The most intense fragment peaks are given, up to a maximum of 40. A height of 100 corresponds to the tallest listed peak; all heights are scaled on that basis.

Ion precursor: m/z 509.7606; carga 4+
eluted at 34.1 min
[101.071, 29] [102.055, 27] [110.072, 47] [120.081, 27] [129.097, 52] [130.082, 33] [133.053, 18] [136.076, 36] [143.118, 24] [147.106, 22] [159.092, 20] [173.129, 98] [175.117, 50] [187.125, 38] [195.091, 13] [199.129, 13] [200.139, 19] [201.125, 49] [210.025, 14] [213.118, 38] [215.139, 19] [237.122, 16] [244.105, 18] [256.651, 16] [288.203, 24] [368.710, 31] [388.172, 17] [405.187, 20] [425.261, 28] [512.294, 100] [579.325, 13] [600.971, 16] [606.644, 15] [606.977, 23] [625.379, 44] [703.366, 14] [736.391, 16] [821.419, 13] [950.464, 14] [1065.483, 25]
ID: ISIE(+57.02)MHGTLEDQLSHLR 0.10; ISIEMH(+57.02)GTLEDQLSHLR 0.10; ISIEM(+57.02)HGTLEDQLSHLR 0.05; (+57.02)-ISIEMHGTLEDQLSHLR 0.05; another sequence or form 0.70
Ion assignments, taking the likeliest candidate: 512.294 y4 | 173.129 a2 | 175.117 y1 | 201.125 b2 | 110.072 Imm-H | 625.379 y5 | 368.710 y6-NH3 2+ | 101.071 Imm-Q | 425.261 y3 | 102.055 Imm-E | 288.203 y2 | 215.139 TL internal | 256.651 y4 2+ | 703.366 y12 2+

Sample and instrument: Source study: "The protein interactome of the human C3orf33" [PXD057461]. The sample was sourced from Homo sapiens. Sample details: strain: U2OS; material: cells; genotype: stable expression of 3xFlag-tagged C3orf33; treatment: anti-Flag affinity purification; medium: DMEM high glucose with 10% FBS; extract: anti-Flag bead eluate (3xFlag peptide competition). Digestion: trypsin. The mass spectrometer was Q Exactive.